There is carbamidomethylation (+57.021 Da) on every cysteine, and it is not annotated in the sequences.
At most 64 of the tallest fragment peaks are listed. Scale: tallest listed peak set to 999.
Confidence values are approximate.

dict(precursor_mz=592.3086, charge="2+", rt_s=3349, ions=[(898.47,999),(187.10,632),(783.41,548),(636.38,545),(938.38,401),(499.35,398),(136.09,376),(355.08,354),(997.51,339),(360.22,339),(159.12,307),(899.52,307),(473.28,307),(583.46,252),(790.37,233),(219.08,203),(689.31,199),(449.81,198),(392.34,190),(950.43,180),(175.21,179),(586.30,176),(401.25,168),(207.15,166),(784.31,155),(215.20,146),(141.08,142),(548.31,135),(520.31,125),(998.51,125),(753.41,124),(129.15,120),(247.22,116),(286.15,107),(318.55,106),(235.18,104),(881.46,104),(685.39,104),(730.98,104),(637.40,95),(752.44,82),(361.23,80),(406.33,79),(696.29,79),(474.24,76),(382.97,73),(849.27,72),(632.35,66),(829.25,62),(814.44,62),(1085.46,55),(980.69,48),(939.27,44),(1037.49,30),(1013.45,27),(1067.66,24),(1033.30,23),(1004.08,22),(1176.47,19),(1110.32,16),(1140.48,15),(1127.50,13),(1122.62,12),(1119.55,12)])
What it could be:
1) GEVDFYLGKR, very strong, 99%
Modified residues: none | Precursor error: -0.6 ppm | Bond coverage: 7 of 9 | Protein's organism: Danio rerio | Observed mass: 1182.603 Da | Order taken from the database: G1-E2, G8-K9
Peak identities: 136.09 is imm(Y); 159.12 is a2; 175.21 is y1; 187.10 is b2; 286.15 is b3; 360.22 is y3; 361.23 is y3 13C; 392.34 is y6++; 401.25 is b4; 449.81 is y7++; 473.28 is y4; 474.24 is y4 13C; 499.35 is y8++; 548.31 is b5; 583.46 is prec-H2O++; 636.38 is y5; 637.40 is y5 13C; 783.41 is y6; 784.31 is y6 13C; 881.46 is b8 or y7-NH3; 898.47 is y7; 899.52 is y7 13C; 997.51 is y8; 998.51 is y8 13C

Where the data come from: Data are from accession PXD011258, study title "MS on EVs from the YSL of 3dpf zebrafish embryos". Species sampled: Danio rerio. Conditions of this sample: material: extracellular vesicles. Proteins were cut into peptides with trypsin. These are HCD spectra acquired on LTQ Orbitrap. Low-resolution MS/MS; allow 0.5 m/z on fragment masses.